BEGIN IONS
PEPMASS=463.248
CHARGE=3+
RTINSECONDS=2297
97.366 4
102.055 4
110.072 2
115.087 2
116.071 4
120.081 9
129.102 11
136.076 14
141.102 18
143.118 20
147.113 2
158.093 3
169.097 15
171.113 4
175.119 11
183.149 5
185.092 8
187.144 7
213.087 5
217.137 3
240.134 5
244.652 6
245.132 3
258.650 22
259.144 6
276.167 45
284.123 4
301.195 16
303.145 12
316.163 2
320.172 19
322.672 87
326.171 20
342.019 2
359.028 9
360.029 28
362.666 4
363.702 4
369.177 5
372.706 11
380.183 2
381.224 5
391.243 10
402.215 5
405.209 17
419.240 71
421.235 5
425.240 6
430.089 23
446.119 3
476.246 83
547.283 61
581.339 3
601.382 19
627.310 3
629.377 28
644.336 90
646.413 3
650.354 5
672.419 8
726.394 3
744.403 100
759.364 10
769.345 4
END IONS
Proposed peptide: YRVPIDPAAETR
Certainty: near certain
PTMs: none
Calculated monoisotopic mass: 1386.7256 Da
Cleavages seen: 10 of 11
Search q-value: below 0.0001
Source protein: Lipoprotein (Pden_1753, A1B2V6)
Residues: 103-114
Neutral mass: 1386.722 Da
Fragment matches: b6 744.403 | y6 644.336 | y6^2+ 322.672 | y4 476.246 | b3 419.240 | y5 547.283 | y2 276.167 | b5 629.377 | b4^2+ 258.650 | PID internal 326.171 | a5 601.382 | b2 320.172 | PA-CO internal 141.102 | y3 405.209 | PA internal 169.097 | imm(Y) 136.076 | b2-NH3 303.145 | y1 175.119 | b6^2+ 372.706 | a3 391.243 | y7 759.364 | DP-CO internal 185.092 | VPID internal 425.240 | DP internal 213.087 | PAAE internal 369.177 | b7^2+ 421.235 | b3-NH3 402.215 | PAA internal 240.134 | DPA internal 284.123 | b6-H2O^2+ 363.702 | imm(E) 102.055 | b6-H2O 726.394 | y1-NH3 158.093 | y6-NH3 627.310 | y7^2+ 380.183

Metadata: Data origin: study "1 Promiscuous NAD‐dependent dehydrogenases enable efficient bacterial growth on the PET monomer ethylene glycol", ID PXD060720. Source organism: Paracoccus denitrificans SD1. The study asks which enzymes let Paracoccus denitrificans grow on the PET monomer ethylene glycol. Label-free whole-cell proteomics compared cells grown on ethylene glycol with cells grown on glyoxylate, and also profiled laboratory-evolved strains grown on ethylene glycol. Enzymatic digestion was performed using trypsin. These are HCD spectra acquired on Orbitrap Exploris 480.